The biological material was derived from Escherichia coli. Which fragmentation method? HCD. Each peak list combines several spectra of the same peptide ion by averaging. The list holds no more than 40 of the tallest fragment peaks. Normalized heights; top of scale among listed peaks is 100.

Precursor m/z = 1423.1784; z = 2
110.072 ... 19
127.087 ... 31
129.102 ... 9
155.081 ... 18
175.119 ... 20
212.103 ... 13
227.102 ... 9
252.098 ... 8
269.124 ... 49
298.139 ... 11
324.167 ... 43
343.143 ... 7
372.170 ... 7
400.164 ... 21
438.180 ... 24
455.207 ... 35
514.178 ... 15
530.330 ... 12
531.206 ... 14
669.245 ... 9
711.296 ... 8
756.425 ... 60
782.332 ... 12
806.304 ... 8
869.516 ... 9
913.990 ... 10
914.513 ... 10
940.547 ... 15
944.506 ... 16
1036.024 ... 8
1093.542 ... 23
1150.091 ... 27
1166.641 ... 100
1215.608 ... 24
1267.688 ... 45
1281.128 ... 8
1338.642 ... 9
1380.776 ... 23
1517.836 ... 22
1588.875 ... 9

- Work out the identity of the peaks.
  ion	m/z
H immonium	110.072
a(2)	127.087
b(2)	155.081
y(1)	175.119
int. PN	212.103
int. PE	227.102
b(3)-17	252.098
b(3)	269.124
int. PEA	298.139
int. PNM	343.143
a(4)	372.170
b(4)	400.164
y(4)	530.330
y(6)	756.425
y(7)	869.516
y(16)^2	913.990
y(8)	940.547
y(18)^2	1036.024
y(19)^2	1093.542
y(20)^2	1150.091
y(10)	1166.641
y(11)	1267.688
y(12)	1380.776
y(13)	1517.836
y(14)	1588.875

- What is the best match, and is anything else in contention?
  GPNMM(+15.99)IDEDTHAHLTPEAIPELLER
Chance of being right: 0.85
Could also be: GPNM(+15.99)MIDEDTHAHLTPEAIPELLER 0.15
These differ only in where the modification sits.